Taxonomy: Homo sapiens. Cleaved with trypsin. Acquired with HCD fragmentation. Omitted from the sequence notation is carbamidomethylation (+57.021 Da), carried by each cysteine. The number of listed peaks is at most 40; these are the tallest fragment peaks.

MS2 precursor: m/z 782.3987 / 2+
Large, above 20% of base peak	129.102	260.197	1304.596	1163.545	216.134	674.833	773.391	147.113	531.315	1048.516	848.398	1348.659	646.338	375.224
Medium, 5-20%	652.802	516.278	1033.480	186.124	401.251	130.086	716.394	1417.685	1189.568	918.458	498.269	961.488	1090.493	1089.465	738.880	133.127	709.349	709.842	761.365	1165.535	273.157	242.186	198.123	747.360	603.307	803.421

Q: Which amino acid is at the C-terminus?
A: K, lysine.

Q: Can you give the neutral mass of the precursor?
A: The value is 1562.783 Da, the product of (m/z − 1.00728) and 2.

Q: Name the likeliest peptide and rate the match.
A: SKGKDSLSDDGVDLK (prob. 0.99)

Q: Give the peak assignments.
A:
y1-H2O: 129.102
y1-NH3: 130.086
y1: 147.113
KG internal: 186.124
b2-H2O: 198.123
b2: 216.134
y2-H2O: 242.186
y2: 260.197
b3: 273.157
y3: 375.224
b4: 401.251
b5-H2O: 498.269
b5: 516.278
y5: 531.315
b6: 603.307
y6: 646.338
b13 2+: 652.802
y13 2+: 674.833
b14 2+: 709.349
b7: 716.394
y14 2+: 738.880
y7: 761.365
precursor-H2O 2+: 773.391
b8: 803.421
y8: 848.398
b9: 918.458
y9: 961.488
b10: 1033.480
y10: 1048.516
b11: 1090.493
y11: 1163.545
b12: 1189.568
b13: 1304.596
y13: 1348.659
b14: 1417.685